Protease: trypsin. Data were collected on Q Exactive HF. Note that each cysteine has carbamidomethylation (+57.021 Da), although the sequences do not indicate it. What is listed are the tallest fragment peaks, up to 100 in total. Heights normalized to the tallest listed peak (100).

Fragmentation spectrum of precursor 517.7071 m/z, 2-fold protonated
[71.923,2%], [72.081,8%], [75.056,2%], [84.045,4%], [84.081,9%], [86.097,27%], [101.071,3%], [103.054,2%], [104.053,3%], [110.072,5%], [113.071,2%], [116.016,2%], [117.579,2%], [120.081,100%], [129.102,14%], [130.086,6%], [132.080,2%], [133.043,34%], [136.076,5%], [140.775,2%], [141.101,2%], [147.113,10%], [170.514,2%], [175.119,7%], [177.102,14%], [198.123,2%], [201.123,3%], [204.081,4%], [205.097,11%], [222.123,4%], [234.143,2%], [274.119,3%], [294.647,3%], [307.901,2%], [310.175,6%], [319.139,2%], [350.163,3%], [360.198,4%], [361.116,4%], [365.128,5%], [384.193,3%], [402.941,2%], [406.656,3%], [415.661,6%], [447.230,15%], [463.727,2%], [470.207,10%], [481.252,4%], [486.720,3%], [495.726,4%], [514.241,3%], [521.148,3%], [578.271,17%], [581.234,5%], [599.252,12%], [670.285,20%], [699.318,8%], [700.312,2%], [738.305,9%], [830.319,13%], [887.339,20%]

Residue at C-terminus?
The residue is lysine (K).

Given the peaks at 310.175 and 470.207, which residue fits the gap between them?
Observed difference: 160.032. Matching residue: cysteine (C) with carbamidomethylation. Residue mass: 160.031.

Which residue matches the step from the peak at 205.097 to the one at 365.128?
The gap comes to 160.031. The residue that fits is cysteine (C) with carbamidomethylation, residue mass 160.031.

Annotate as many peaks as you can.
Imm-E-H2O (84.05), Imm-K-NH3 (84.08), Imm-F (120.08), y1-H2O (129.10), y1-NH3 (130.09), Imm-C(cam) (133.04), Imm-Y (136.08), y1 (147.11), a2 (177.10), b2 (205.10), y2 (310.18), int(CAE) (361.12), b3 (365.13), y6-H2O^2 (406.66), y6^2 (415.66), y3 (470.21), int(CAEC) (521.15), y4-H2O (581.23), y4 (599.25), y5 (670.29), y6 (830.32), y7 (887.34)

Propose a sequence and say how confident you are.
1. FGCAECYK - high, 99%

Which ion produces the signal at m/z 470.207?
Ion y3 is the peak at m/z 470.207: the last 3 residues (CYK), charge 1+.